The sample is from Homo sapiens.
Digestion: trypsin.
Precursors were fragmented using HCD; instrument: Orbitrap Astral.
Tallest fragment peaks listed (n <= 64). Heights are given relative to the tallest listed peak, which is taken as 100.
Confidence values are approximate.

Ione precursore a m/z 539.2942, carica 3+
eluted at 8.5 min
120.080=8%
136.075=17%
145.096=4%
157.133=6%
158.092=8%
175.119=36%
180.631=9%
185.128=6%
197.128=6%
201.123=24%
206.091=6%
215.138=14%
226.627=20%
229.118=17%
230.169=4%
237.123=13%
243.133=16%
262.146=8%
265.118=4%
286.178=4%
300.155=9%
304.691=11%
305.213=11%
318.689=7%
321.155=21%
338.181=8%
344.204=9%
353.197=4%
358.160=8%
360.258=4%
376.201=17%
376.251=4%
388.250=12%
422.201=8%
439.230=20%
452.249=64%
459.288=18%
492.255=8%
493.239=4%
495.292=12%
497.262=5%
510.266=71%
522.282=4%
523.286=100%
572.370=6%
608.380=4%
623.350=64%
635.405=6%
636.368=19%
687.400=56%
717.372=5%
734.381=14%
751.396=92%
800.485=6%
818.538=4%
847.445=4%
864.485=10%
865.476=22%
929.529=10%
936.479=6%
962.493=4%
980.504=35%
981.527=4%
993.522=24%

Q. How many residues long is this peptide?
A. 11 residues.

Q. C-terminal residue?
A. The residue is arginine (R).

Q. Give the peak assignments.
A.
Y immonium: 136.075
internal-AL-CO: 157.133
y1-NH3: 158.092
y1: 175.119
internal-AL: 185.128
internal-LD-CO: 201.123
internal-IE-CO: 215.138
internal-LD: 229.118
internal-TY-CO: 237.123
internal-IE: 243.133
internal-TY: 265.118
internal-IAT: 286.178
internal-ALD: 300.155
whole tag: 305.213
y2-NH3: 321.155
y2: 338.181
internal-DIE: 358.160
y3-NH3: 422.201
y3: 439.230
b1: 452.249
b2-CH4SO: 459.288
y4-H2O: 492.255
y4-NH3: 493.239
a2: 495.292
y4: 510.266
b2: 523.286
b3-CH4SO: 572.370
a3: 608.380
y5: 623.350
b3: 636.368
b4-CH4SO: 687.400
y6-H2O: 734.381
b4: 751.396
b5-CH4SO: 800.485
b5: 864.485
y7: 865.476
b6-CH4SO: 929.529
y8-H2O: 962.493
y8: 980.504
b6: 993.522

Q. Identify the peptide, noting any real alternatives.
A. (tmtpro)-M(ox)ALDIEIATYR
Certainty: 0.99

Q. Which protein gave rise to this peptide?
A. Vimentin (VIM, P08670), residues 391 to 401; the same sequence is also encoded elsewhere (other genes: 1).

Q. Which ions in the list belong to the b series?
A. b1, b2, b3, b4, b5 and b6.

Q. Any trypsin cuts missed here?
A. Count: 0.

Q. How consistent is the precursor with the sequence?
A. -0.3 ppm, based on a calculated m/z of 539.2943.